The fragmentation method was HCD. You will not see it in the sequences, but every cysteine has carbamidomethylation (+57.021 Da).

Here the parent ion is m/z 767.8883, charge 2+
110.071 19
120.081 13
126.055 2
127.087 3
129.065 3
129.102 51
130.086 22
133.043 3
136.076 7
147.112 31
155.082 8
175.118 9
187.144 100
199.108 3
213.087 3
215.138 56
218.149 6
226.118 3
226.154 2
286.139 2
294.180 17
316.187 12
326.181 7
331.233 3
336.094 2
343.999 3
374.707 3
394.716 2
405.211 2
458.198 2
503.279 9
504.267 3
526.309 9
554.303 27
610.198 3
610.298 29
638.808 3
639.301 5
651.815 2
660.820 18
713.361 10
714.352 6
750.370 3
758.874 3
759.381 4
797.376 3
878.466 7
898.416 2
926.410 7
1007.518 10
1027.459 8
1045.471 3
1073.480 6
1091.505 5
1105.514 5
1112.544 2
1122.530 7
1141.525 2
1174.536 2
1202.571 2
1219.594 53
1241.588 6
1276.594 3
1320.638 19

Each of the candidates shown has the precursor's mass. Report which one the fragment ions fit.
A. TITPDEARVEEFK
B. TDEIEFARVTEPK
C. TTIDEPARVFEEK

TITPDEARVEEFK, listed as A. Matched b and y fragment ions: 14 for A, 1 for B and 5 for C.

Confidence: 99%
Matched peaks: a2 187.144, b2 215.138, y10 1219.594, y1-H2O 129.102, y1 147.112, y10(2+) 610.298, y1-NH3 130.086, y11 1320.638, y11(2+) 660.820, y2 294.180, immonium F 120.081, b3 316.187, y8 1007.518, y7 878.466, y9 1122.530, b11 1241.588, y9-NH3 1105.514, b6-H2O 639.301, prec-NH3(2+) 759.381, y8(2+) 504.267, int PD 213.087, int TP 199.108, prec-H2O(2+) 758.874, y3-H2O 405.211, y11-H2O(2+) 651.815, y10-NH3 1202.571, b10 1112.544